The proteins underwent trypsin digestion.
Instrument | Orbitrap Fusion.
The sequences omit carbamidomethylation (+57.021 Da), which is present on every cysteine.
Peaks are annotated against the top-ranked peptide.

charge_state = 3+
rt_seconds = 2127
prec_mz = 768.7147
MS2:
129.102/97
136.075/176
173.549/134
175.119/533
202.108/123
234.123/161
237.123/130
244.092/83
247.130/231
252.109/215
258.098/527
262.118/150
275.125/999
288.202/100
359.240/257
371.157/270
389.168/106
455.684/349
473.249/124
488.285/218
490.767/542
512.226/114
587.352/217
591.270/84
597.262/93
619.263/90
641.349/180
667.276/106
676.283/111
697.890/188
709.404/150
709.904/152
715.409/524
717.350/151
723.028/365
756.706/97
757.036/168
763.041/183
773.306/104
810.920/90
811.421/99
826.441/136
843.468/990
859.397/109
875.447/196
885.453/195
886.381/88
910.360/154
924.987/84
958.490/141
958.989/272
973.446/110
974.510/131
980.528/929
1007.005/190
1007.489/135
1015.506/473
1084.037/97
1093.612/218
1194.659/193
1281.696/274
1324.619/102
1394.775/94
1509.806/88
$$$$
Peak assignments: 175.119 y1+ +R, 288.202 y2+ +I, 359.240 y3+ +A, 488.285 y4+ +E, 587.352 y5+ +V, 715.409 y6+ +Q, 843.468 y7+ +Q, 980.528 y8+ +H, 490.767 y8++, 1093.612 y9+ +L, 1194.659 y10+ +T, 1281.696 y11+ +S, 641.349 y11++, 1394.775 y12+ +L, 697.890 y12++, 1509.806 y13+ +D, 958.490 y16++ +FMQ, 1015.506 y17++ +N, 1084.037 y18++ +H, 723.028 y18+++, 275.125 b2+ +HH, 389.168 b3+ +N, 667.276 b5+ +FM, 910.360 b7+ +QD, 455.684 b7++, 512.226 b8++ +L, 1324.619 b11+ +STL, 859.397 b14++ +HQQ, 973.446 b16++ +VE, 826.441 y7-NH3+, 810.920 y14-NH3++, 1007.005 y17-NH3++, 371.157 b3-H2O+, 597.262 b10-H2O++, 247.130 a2+, 763.041 precursor-NH3+++, 234.123 int NF-CO, 244.092 int QD, 252.109 int HN, 262.118 int NF, 811.421 y14-NH3++ 13C, 958.989 y16++ 13C
Top candidate: HHNFMQDLSTLHQQVEAIR
Confidence: 0.99
Mods: none | Calculated monoisotopic mass: 2303.1229 Da | Mass error: -0.3 ppm | Share of listed intensity explained: 77% | Bond coverage: 17 of 18 | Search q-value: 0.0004 | Order not shown by the fragments: F4-M5